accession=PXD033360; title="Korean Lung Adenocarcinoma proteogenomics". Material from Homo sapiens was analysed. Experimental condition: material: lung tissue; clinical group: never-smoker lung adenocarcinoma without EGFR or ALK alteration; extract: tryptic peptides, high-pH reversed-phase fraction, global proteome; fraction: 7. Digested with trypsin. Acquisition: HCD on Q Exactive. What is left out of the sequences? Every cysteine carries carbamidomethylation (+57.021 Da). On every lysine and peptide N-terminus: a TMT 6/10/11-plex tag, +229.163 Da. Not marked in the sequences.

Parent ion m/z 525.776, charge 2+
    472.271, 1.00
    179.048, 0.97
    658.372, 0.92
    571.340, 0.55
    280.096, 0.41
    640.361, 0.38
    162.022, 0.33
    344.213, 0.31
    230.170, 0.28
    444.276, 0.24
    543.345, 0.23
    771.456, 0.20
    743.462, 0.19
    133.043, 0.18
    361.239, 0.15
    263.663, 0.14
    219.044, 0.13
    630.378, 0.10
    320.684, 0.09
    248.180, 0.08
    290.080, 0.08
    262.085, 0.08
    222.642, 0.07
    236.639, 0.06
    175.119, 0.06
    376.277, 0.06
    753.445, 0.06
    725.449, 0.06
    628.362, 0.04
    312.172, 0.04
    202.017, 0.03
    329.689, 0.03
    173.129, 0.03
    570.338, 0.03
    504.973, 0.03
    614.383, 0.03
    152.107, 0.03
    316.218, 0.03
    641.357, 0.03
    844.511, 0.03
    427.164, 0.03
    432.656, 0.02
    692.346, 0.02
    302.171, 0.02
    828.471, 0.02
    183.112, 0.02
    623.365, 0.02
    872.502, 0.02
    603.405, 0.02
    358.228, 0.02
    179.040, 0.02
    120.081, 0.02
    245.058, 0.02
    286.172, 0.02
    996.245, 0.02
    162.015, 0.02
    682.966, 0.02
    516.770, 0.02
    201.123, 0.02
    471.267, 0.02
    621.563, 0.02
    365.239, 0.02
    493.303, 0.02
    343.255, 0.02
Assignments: 133.04 is imm. C(cam); 173.13 is int. SL-CO; 179.05 is y1; 183.11 is int. SL-H2O; 201.12 is int. SL; 230.17 is tag ion; 262.09 is y2-H2O; 280.10 is y2; 302.17 is int. SLT; 316.22 is a1; 344.21 is b1; 444.28 is a2; 472.27 is b2; 516.77 is prec-H2O++; 543.35 is a3; 571.34 is b3; 630.38 is a4; 640.36 is b4-H2O; 658.37 is b4; 743.46 is a5; 753.45 is b5-H2O; 771.46 is b5; 844.51 is a6; 872.50 is b6
Peptide call: NQVSLTC
Probability correct: 0.99
Modifications: only the fixed ones
Calculated mass: 1049.5378 Da
Share of listed intensity explained: 76%
Bonds covered: 6 of 6
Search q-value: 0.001
Precursor neutral mass: 1049.537 Da
Cleavage: one end was not made by the enzyme